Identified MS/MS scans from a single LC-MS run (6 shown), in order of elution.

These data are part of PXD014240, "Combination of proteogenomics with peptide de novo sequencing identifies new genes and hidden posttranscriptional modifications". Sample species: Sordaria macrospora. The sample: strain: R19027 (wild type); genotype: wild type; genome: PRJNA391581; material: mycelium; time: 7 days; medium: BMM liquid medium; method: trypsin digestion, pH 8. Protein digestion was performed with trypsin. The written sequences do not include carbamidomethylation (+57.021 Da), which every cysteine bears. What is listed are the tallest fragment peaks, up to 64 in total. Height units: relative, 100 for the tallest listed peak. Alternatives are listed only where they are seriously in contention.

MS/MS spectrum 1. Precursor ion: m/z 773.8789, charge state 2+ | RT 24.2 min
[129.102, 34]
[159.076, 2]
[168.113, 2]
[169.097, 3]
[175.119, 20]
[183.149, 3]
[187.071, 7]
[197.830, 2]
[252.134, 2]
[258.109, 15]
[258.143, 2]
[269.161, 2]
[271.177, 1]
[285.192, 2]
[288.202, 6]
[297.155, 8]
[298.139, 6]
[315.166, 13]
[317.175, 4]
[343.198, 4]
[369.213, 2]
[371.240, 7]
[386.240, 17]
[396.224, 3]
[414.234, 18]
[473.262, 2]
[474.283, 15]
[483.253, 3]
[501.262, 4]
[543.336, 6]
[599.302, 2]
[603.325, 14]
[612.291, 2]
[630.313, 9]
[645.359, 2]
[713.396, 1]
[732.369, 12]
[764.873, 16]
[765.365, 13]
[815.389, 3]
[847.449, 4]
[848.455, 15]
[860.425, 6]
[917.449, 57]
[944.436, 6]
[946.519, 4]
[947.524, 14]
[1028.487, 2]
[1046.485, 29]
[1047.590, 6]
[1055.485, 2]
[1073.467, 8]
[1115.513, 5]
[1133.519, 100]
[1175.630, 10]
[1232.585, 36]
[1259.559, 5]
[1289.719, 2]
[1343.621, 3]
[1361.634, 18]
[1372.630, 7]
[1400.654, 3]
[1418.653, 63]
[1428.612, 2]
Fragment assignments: y1 +R at 175.119 | y2 +I at 288.202 | y3 +W at 474.283 | y4 +E at 603.325 | y5 +E at 732.369 | y6 +Q at 860.425 | y7 +G at 917.449 | y8 +E at 1046.485 | y9 +S at 1133.519 | y10 +V at 1232.585 | y11 +E at 1361.634 | y12 +G at 1418.653 | b3 +KGE at 315.166 | b4 +V at 414.234 | b5 +S at 501.262 | b6 +E at 630.313 | b8 +GQ at 815.389 | b9 +E at 944.436 | b10 +E at 1073.467 | b11 +W at 1259.559 | b12 +I at 1372.630 | y2-NH3 at 271.177 | y8-H2O at 1028.487 | y9-H2O at 1115.513 | y11-H2O at 1343.621 | y12-H2O at 1400.654 | b2-H2O at 168.113 | b2-NH3 at 169.097 | b3-H2O at 297.155 | b3-NH3 at 298.139 | b4-H2O at 396.224 | b5-H2O at 483.253 | b6-H2O at 612.291 | a4 at 386.240 | precursor-H2O^2+ at 764.873 | precursor-NH3^2+ at 765.365
Peptide candidates:
1. KGEVSEGQEEWIR [secure]
Likely also present: GEAIEVVGTKEGVEK [z=2] - b2 at 187.071 | b3 at 258.109 | b6 at 599.302 | y8 at 847.449 | y9 at 946.519

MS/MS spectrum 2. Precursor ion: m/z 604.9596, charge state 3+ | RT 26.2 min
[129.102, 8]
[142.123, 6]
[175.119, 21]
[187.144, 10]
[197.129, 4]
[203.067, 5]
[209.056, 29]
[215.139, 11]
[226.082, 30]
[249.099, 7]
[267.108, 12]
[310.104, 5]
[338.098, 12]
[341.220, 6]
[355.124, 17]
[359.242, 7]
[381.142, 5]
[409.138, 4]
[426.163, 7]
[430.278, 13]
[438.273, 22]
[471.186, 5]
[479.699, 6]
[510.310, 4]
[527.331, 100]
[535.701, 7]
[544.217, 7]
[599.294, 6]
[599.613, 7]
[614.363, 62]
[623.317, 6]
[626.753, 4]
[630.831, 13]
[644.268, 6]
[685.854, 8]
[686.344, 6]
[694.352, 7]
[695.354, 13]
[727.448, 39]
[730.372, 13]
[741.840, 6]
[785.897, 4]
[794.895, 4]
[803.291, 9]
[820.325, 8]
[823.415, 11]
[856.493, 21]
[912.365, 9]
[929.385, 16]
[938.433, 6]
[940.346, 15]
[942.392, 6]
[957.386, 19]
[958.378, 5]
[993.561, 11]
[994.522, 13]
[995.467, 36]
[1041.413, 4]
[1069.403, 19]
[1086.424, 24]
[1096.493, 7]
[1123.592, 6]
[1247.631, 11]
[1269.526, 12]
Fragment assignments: y1 +R at 175.119 | y3 +AL at 359.242 | y4 +A at 430.278 | y5 +P at 527.331 | y6 +S at 614.363 | y7 +L at 727.448 | y8 +E at 856.493 | y12^2+ at 694.352 | b2 +(-17.03)-QN at 226.082 | b3 +E at 355.124 | b4 +A at 426.163 | b7 +QHE at 820.325 | b8 +H at 957.386 | b9 +E at 1086.424 | y5-NH3 at 510.310 | b2-NH3 at 209.056 | b3-NH3 at 338.098 | b4-NH3 at 409.138 | b7-NH3 at 803.291 | b9-NH3 at 1069.403 | b11-NH3 at 1269.526 | a8 at 929.385 | HE-H2O internal at 249.099 | HE internal at 267.108
Peptide candidates:
1. (-17.03)-QNEAQHEHELSPAALR [secure]

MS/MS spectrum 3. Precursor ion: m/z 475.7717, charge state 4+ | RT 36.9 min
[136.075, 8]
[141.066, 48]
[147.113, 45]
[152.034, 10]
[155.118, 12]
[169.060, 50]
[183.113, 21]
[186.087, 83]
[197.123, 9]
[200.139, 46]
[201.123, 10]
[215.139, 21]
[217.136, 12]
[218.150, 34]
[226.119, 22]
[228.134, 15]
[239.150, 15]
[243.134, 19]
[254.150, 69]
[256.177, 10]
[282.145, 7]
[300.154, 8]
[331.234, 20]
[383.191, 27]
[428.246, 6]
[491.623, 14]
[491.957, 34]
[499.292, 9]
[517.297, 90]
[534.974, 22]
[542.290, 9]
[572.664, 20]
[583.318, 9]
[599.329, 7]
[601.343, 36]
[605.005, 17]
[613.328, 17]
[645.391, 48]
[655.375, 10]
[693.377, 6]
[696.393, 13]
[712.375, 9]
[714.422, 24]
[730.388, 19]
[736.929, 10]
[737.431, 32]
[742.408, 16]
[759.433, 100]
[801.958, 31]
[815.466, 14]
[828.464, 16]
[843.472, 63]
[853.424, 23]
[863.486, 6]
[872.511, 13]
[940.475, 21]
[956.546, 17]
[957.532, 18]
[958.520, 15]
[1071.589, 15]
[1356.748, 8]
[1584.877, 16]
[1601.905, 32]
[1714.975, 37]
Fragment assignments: y1 +K at 147.113 | y2 +A at 218.150 | y3 +I at 331.234 | y5 +GE at 517.297 | y6 +K at 645.391 | y7 +N at 759.433 | y8 +I at 872.511 | y13^2+ at 736.929 | y13^3+ at 491.623 | y14 +E at 1601.905 | y15 +L at 1714.975 | b2 +AN at 186.087 | y2-H2O at 200.139 | y2-NH3 at 201.123 | y5-H2O at 499.292 | y7-NH3 at 742.408 | y8-NH3^2+ at 428.246 | y12-NH3 at 1356.748 | y14-NH3 at 1584.877 | b2-NH3 at 169.060 | b3-NH3 at 282.145 | LE-CO internal at 215.139 | NL internal at 228.134 | LE internal at 243.134 | VR internal at 256.177 | GEI internal at 300.154
Peptide candidates:
1. ANLEVRPTFINKGEIAK [secure]

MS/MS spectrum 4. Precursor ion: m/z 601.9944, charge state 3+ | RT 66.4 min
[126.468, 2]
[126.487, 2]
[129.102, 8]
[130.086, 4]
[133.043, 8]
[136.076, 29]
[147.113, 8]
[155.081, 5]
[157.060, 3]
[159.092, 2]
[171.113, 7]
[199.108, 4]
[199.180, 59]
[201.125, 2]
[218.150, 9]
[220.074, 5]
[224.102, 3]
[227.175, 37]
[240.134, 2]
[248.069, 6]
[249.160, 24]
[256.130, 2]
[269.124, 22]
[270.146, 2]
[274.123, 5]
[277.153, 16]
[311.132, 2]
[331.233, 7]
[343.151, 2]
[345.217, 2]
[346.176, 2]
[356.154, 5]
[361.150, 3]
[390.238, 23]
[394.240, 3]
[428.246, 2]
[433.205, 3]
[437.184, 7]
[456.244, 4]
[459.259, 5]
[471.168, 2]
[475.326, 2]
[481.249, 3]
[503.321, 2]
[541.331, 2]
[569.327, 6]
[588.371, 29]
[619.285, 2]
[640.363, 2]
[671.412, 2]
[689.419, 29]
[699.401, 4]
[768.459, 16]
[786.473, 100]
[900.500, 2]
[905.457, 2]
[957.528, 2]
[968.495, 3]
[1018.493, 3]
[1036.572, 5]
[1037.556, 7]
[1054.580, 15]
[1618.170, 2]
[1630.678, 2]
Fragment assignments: y1 +K at 147.113 | y2 +A at 218.150 | y3 +L at 331.233 | y6 +GSL at 588.371 | y7 +T at 689.419 | y7^2+ at 345.217 | y8 +P at 786.473 | y10 +GN at 957.528 | y11 +P at 1054.580 | b2 +II at 227.175 | b3 +Y at 390.238 | b4 +L at 503.321 | b9 at 1018.493 | y1-H2O at 129.102 | y1-NH3 at 130.086 | y2-NH3 at 201.125 | y7-H2O at 671.412 | y8-H2O at 768.459 | y11-H2O at 1036.572 | y11-NH3 at 1037.556 | a2 at 199.180 | a4 at 475.326 | PG internal at 155.081 | PT-CO internal at 171.113 | PT internal at 199.108 | CS-CO internal at 220.074 | CS internal at 248.069 | IY-CO internal at 249.160 | PTG internal at 256.130 | PGN internal at 269.124 | LC internal at 274.123 | IY internal at 277.153 | SPGN internal at 356.154 | LCS internal at 361.150 | YLC internal at 437.184 | PTGSL internal at 456.244 | PTGSLL internal at 569.327 | imm C(cam) at 133.043 | imm Y at 136.076
Peptide candidates:
1. IIYLCSPGNPTGSLLAK [secure]

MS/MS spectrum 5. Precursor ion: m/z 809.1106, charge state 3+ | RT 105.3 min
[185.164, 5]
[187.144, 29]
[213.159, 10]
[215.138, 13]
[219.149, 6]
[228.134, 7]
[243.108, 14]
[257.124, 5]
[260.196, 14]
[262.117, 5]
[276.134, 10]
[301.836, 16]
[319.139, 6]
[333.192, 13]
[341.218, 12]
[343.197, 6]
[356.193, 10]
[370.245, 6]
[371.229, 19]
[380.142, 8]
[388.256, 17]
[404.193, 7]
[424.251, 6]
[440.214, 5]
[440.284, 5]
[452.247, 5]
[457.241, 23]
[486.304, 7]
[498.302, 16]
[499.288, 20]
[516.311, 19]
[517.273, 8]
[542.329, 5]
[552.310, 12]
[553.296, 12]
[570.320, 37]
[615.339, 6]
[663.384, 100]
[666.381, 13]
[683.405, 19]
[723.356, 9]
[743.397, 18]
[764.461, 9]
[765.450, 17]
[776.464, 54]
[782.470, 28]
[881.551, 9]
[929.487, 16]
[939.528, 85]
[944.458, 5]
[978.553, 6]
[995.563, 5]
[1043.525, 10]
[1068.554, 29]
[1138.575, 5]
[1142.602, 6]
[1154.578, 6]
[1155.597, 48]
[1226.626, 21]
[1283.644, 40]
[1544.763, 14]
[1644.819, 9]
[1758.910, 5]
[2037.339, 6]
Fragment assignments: y2 +IK at 260.196 | y3 +Q at 388.256 | y4 +Q at 516.311 | y5 +F at 663.384 | y6 +L at 776.464 | y7 +Y at 939.528 | y8 +E at 1068.554 | y9 +S at 1155.597 | y10 +A at 1226.626 | y11 +G at 1283.644 | y14 +GGF at 1544.763 | b2 +TL at 215.138 | b3 +Q at 343.197 | b4 +N at 457.241 | b5 +I at 570.320 | b6 +L at 683.405 | b7 +V at 782.470 | b8 +V at 881.551 | y3-H2O at 370.245 | y3-NH3 at 371.229 | y4-H2O at 498.302 | y4-NH3 at 499.288 | y9-NH3 at 1138.575 | b4-NH3 at 440.214 | b5-H2O at 552.310 | b5-NH3 at 553.296 | b6-NH3 at 666.381 | b7-H2O at 764.461 | b7-NH3 at 765.450 | b10-NH3 at 978.553 | a2 at 187.144 | a5 at 542.329 | LV-CO internal at 185.164 | LV internal at 213.159 | NI internal at 228.134 | QN internal at 243.108 | QQ internal at 257.124 | GGF internal at 262.117 | FQ internal at 276.134 | GGFG internal at 319.139 | NIL internal at 341.218 | LQN internal at 356.193 | SEY internal at 380.142 | FQQ internal at 404.193 | NILV internal at 440.284 | LFQQ internal at 517.273
Peptide candidates:
1. TLQNILVVGGFGASEYLFQQIK [secure]

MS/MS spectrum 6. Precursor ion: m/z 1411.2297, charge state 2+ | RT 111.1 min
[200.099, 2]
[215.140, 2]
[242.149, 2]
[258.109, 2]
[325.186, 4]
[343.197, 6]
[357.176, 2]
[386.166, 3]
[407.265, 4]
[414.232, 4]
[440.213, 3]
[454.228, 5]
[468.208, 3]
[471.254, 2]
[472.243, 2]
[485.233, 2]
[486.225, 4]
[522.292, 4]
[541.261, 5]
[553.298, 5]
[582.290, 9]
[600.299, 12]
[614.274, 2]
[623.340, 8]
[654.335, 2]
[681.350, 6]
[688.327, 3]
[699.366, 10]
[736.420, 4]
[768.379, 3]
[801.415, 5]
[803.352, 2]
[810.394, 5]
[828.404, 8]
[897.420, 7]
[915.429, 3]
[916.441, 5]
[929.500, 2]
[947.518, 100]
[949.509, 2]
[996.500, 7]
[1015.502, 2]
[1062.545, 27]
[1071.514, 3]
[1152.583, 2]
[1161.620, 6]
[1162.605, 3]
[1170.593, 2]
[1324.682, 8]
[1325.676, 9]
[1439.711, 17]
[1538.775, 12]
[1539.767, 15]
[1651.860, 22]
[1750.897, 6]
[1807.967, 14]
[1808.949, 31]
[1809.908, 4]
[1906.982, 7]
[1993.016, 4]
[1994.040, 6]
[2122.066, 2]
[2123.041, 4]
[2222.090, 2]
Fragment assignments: y3 +FIK at 407.265 | y4 +D at 522.292 | y5 +T at 623.340 | y6 +L at 736.420 | y8 +PN at 947.518 | y9 +D at 1062.545 | y10 +V at 1161.620 | y11 +Y at 1324.682 | y12 +D at 1439.711 | y13 +V at 1538.775 | y14 +I at 1651.860 | y15 +V at 1750.897 | y16 +G at 1807.967 | y17 +V at 1906.982 | y18 +S at 1994.040 | b2 +TL at 215.140 | b3 +Q at 343.197 | b4 +A at 414.232 | b5 +G at 471.254 | b6 +E at 600.299 | b7 +V at 699.366 | b8 +E at 828.404 | b9 +S at 915.429 | b11 +VG at 1071.514 | b12 +V at 1170.593 | y8-H2O at 929.500 | b3-H2O at 325.186 | b5-NH3 at 454.228 | b6-H2O at 582.290 | b7-H2O at 681.350 | b8-H2O at 810.394 | b9-H2O at 897.420 | b10-H2O at 996.500 | b12-H2O at 1152.583 | LQ internal at 242.149 | AGE internal at 258.109 | AGEV internal at 357.176 | QAGE internal at 386.166 | DPNL internal at 440.213 | PNLTD internal at 541.261 | PNLTDF internal at 688.327 | y11 isotope at 1325.676 | y13 isotope at 1539.767
Peptide candidates:
1. TLQAGEVESVGVIVDYVDPNLTDFIK [secure]